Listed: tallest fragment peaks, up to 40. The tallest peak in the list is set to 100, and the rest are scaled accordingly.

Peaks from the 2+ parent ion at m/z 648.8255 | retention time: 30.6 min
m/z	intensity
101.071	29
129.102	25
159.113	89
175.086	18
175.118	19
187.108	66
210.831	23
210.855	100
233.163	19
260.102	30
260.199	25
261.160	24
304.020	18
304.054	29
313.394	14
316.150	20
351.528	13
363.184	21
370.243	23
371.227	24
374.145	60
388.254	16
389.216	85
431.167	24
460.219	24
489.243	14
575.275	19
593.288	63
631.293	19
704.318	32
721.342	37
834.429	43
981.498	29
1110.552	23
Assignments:
593.288 y6
721.342 y7
834.429 y8
981.498 y9
1110.552 y10
187.108 b2
316.150 b3
129.102 y1-H2O
575.275 y6-H2O
704.318 y7-NH3
159.113 a2
389.216 int FLQ
101.071 imm Q
Proposed peptides:
1. SVEFLQSQSGSK (0.90)
Molecular formula: C55H89N15O21
Theoretical neutral mass: 1295.6357 Da
Explained intensity: 50%
Bond coverage: 5 of 11
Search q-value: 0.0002
Protein: Uncharacterized protein (TGME49_252630, A0A125YXK6)
Protein positions: 83-94
Species: Toxoplasma gondii

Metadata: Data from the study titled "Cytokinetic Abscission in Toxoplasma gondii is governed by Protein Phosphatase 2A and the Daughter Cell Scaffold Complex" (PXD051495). The material is from Toxoplasma gondii. Enzyme used for proteolysis: trypsin. Instrument = Q Exactive HF.